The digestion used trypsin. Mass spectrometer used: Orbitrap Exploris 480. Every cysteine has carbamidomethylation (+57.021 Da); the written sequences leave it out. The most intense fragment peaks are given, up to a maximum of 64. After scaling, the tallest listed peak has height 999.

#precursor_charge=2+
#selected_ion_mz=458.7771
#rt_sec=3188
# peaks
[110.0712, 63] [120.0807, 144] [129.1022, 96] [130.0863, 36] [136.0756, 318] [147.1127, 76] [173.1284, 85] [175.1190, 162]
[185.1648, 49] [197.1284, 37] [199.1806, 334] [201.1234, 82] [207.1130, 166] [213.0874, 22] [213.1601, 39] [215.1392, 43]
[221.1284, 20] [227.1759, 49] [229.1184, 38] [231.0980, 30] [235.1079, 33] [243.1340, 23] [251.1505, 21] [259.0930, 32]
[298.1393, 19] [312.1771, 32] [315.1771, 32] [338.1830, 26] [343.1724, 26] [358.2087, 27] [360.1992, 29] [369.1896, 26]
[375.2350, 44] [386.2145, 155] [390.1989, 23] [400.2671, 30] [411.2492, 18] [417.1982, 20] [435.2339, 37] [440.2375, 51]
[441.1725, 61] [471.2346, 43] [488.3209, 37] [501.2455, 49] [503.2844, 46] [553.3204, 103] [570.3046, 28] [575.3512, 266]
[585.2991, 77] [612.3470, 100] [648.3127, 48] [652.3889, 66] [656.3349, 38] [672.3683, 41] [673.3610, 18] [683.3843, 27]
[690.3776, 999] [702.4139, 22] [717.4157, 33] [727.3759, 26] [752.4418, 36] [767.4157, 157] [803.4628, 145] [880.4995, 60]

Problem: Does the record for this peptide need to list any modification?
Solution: Nope.

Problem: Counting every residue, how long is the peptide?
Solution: 8 residues long.

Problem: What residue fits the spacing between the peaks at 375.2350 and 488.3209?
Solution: Measured gap 113.0859 versus residue mass 113.0841: a match to leucine or isoleucine (L/I).

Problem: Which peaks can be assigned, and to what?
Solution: 175.12 = y1; 375.24 = y3; 488.32 = y4; 575.35 = y5; 690.38 = y6; 803.46 = y7; 227.18 = b2; 358.21 = y3-17; 672.37 = y6-18; 199.18 = a2; 173.13 = int(SI-28); 197.13 = int(IT-18); 201.12 = int(SI); 215.14 = int(IT); 229.12 = int(ID); 417.20 = int(DSIT)

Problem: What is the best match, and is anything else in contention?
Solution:
* LIDSITVR [very strong]

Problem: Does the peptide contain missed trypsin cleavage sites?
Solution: No site was missed.

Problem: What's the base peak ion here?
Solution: Assignment for m/z 690.3776: y6, i.e. the last 6 residues (DSITVR), charge 1+.